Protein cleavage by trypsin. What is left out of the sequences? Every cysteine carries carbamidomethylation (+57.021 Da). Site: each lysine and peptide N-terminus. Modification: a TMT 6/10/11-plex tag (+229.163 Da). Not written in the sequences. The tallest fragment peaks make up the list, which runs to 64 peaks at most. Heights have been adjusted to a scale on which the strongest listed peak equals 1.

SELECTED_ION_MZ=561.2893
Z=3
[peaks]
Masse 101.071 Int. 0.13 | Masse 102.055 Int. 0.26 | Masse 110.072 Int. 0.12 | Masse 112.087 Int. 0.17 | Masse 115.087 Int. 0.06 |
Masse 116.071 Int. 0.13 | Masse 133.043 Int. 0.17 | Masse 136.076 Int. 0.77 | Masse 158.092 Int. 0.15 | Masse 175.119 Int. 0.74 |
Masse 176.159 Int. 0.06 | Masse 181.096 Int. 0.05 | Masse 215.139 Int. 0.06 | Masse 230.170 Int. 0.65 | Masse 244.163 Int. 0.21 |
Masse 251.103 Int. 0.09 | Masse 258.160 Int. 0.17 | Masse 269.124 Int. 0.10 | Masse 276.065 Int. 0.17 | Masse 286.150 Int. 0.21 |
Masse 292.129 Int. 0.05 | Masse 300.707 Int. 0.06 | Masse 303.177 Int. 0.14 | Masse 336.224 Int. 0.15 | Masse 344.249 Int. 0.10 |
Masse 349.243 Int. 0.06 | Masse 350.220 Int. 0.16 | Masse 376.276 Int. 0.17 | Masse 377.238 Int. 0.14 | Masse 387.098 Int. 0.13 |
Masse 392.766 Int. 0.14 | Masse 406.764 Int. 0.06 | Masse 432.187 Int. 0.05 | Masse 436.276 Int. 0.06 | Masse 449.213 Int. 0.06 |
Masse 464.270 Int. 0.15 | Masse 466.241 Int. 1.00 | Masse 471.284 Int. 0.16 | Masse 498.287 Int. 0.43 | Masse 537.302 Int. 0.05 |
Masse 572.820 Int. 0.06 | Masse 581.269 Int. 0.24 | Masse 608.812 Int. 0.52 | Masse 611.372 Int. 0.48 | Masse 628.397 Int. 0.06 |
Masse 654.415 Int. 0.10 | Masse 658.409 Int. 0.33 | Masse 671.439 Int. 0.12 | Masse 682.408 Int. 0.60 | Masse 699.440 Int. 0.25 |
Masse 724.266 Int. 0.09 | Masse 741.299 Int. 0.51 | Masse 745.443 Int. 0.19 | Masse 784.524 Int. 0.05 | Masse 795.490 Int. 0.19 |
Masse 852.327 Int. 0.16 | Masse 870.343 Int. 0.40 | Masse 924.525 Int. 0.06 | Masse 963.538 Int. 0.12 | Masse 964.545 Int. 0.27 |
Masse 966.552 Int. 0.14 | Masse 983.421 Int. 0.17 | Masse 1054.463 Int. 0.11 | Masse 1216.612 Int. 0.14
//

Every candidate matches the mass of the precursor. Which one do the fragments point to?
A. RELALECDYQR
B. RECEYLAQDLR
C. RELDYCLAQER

A, peptide RELALECDYQR.

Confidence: 99%
Ion assignments: imm(Q) 101.071, imm(E) 102.055, imm(R-NH3) 112.087, imm(C(cam)) 133.043, imm(Y) 136.076, y1-NH3 158.092, y1 175.119, cleaved tag 230.170, b2++ 258.160, int CD 276.065, y2-NH3 286.150, int YQ 292.129, y2 303.177, b4++ 350.220, b5++ 406.764, y3-NH3 449.213, y3 466.241, b6++ 471.284, b2-NH3 498.287, y4 581.269, b8++ 608.812, b3-NH3 611.372, b3 628.397, a4 671.439, b4-NH3 682.408, b4 699.440, y5-NH3 724.266, y5 741.299, b5-NH3 795.490, y6-H2O 852.327, y6 870.343, y7 983.421, y8 1054.463, b8 1216.612